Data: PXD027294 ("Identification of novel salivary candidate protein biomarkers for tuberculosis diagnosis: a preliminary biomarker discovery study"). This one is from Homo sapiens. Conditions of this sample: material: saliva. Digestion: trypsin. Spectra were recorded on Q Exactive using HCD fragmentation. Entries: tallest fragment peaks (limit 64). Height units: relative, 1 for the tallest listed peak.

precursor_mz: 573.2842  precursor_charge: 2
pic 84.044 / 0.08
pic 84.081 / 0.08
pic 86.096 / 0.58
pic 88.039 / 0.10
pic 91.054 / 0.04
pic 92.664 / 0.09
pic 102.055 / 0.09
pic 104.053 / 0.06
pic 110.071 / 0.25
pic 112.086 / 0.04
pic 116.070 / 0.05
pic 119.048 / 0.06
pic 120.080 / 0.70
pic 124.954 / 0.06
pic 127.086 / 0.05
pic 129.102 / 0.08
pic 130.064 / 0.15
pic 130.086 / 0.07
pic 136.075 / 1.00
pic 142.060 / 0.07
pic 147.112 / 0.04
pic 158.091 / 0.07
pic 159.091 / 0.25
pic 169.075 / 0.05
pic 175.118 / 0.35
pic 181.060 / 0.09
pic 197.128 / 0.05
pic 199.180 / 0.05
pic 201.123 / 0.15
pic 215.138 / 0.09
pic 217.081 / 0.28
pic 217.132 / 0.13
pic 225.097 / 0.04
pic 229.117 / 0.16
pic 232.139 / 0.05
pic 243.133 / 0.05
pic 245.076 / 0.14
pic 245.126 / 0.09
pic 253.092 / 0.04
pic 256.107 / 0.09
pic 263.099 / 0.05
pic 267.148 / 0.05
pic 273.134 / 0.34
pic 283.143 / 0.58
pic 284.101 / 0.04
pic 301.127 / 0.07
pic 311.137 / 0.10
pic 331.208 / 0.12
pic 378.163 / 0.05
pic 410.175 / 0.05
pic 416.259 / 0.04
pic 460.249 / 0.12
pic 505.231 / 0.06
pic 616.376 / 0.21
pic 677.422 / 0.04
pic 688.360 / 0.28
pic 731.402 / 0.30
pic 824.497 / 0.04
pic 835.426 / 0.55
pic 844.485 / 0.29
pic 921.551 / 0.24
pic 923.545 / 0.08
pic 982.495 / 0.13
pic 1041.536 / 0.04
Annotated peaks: {"imm(E-H2O)": 84.04, "imm(L/I)": 86.10, "imm(D)": 88.04, "imm(E)": 102.06, "imm(R-NH3)": 112.09, "imm(F)": 120.08, "imm(Y)": 136.08, "y1-NH3": 158.09, "y1": 175.12, "internal DI-CO": 201.12, "internal IE-CO": 215.14, "internal DI": 229.12, "y2": 232.14, "internal IE": 243.13, "internal FD": 263.10, "a2": 283.14, "b2": 311.14, "y3": 331.21, "y4": 460.25, "y6": 688.36, "y7": 835.43, "y8": 982.50}
Matches:
#1 YFFDIEVGR [confident, 99%]
Chemical formula: C55H76N12O15 | Calculated monoisotopic mass: 1144.5553 Da | Error: -1.3 ppm | Backbone bonds with an ion: 7 of 8 | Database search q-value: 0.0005 | From protein: Cystatin-SA (CST2, P09228) | Protein positions: 83-91 | Specificity: one end was not made by the enzyme